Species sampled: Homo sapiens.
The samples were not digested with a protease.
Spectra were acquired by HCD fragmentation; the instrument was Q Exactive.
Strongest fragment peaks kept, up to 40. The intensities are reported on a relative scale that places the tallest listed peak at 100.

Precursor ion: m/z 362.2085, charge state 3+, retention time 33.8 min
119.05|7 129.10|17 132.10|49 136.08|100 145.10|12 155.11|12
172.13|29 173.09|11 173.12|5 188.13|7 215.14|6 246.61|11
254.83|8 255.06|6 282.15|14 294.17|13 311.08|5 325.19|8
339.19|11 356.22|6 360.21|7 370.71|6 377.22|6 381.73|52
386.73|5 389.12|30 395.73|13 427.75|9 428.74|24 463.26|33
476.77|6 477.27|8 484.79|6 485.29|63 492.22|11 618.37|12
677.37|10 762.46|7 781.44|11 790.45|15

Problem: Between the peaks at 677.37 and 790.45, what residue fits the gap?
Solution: Gap: 113.08 | Match: leucine or isoleucine (L/I) | Residue mass: 113.08

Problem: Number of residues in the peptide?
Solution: 9 residues.

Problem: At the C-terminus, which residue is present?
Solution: L/I (leucine or isoleucine).

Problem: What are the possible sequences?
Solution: ATKGRYIYL [very likely, 95%]

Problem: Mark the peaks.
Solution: 132.10 (y(1)), 136.08 (Y immonium), 145.10 (a(2)), 173.09 (b(2)), 339.19 (b(6)^2), 386.73 (b(7)-H2O^2), 395.73 (b(7)^2), 477.27 (b(8)^2), 677.37 (b(6)), 762.46 (a(7)), 790.45 (b(7))

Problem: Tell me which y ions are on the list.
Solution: y1.

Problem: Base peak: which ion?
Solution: You are looking at Y immonium at m/z 136.08, which corresponds to the immonium ion of tyrosine.